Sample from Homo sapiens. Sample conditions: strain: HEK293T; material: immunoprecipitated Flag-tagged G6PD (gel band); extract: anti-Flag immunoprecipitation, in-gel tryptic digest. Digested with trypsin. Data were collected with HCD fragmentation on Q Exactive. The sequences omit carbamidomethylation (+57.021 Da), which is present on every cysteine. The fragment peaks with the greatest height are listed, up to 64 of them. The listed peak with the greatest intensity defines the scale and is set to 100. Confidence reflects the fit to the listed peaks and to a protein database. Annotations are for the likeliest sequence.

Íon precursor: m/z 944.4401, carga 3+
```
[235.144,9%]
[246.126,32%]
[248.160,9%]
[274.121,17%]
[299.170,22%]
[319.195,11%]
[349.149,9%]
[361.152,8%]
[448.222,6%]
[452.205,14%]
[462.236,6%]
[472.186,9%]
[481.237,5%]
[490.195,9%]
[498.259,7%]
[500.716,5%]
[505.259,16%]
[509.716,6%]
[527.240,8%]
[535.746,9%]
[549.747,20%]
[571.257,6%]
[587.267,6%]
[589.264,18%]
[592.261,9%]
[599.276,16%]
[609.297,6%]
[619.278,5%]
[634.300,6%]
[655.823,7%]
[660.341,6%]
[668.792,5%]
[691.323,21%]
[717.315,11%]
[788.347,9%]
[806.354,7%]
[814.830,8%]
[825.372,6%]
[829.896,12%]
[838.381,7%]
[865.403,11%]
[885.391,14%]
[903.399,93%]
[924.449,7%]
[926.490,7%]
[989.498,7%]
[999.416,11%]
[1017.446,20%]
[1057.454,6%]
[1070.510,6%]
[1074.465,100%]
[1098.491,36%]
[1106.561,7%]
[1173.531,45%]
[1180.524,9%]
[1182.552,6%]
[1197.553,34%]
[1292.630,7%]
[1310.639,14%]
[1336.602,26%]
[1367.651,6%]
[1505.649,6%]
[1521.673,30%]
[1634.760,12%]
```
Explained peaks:
* 246.126 = a2
* 248.160 = y2
* 274.121 = b2
* 299.170 = internal VQA
* 319.195 = y3
* 349.149 = internal GQY
* 361.152 = b3
* 452.205 = y9 2+
* 462.236 = internal LGQY
* 472.186 = b4-H2O
* 490.195 = b4
* 500.716 = y10-NH3 2+
* 505.259 = y5
* 571.257 = b5-H2O
* 587.267 = y12 2+
* 589.264 = b5
* 634.300 = y6
* 668.792 = y13 2+
* 691.323 = y7
* 717.315 = b6
* 788.347 = b7
* 806.354 = y8
* 903.399 = y9
* 999.416 = b9
* 1017.446 = y10
* 1057.454 = y11-NH3
* 1074.465 = y11
* 1098.491 = b10
* 1173.531 = y12
* 1180.524 = b11-NH3
* 1197.553 = b11
* 1292.630 = b12-H2O
* 1310.639 = b12
* 1336.602 = y13
* 1367.651 = b13
* 1521.673 = y15
* 1634.760 = y16
Leading candidate: CISEVQANN(-nh3)VVLGQYVGNPDGEGEATK
Certainty: 0.35
Other candidates: CISEVQAN(-nh3)NVVLGQYVGNPDGEGEATK [0.35]; anything else [0.30]
Observed mass: 2830.298 Da